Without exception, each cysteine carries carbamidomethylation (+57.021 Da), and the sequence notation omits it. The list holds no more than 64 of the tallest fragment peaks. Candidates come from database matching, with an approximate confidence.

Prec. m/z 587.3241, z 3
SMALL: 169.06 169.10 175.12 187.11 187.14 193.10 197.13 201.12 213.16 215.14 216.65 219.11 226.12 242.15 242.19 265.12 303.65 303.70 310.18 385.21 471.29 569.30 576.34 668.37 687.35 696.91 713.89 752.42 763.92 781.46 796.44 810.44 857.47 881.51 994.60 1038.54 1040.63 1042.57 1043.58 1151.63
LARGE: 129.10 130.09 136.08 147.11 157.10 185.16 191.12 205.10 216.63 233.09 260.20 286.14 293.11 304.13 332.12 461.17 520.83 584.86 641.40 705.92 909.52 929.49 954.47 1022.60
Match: EGYELQVSRPEVIIK (confident, 99%)
Mods: none
Formula: C79H130N20O25
Calculated monoisotopic mass: 1758.9516 Da
Precursor error: -0.6 ppm
Matched intensity: 44%
Cleavages seen: 8 of 14
Residues whose order the peaks leave open: E1-Y3, S8-V12
Fragment ions: 136.08 -> immonium Y; 129.10 -> y1-H2O; 147.11 -> y1; 260.20 -> y2; 641.40 -> y11++; 584.86 -> y10++; 130.09 -> y1-NH3; 705.92 -> y12++; 461.17 -> b4-H2O; 332.12 -> b3-H2O; 520.83 -> y9++; 169.06 -> b2-H2O; 576.34 -> y10-NH3++; 187.14 -> y3++; 1040.63 -> y9; 696.91 -> y12-H2O++; 242.19 -> y2-H2O; 471.29 -> y8++

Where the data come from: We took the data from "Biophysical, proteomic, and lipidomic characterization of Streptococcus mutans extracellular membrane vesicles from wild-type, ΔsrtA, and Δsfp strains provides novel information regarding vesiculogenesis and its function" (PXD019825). The material is from Streptococcus mutans serotype C. Conditions of this sample: material: cytoplasmic membrane; medium: Terleckyj defined medium; genotype: wild type. Proteins were subjected to digestion with trypsin. The data come from Q Exactive HF.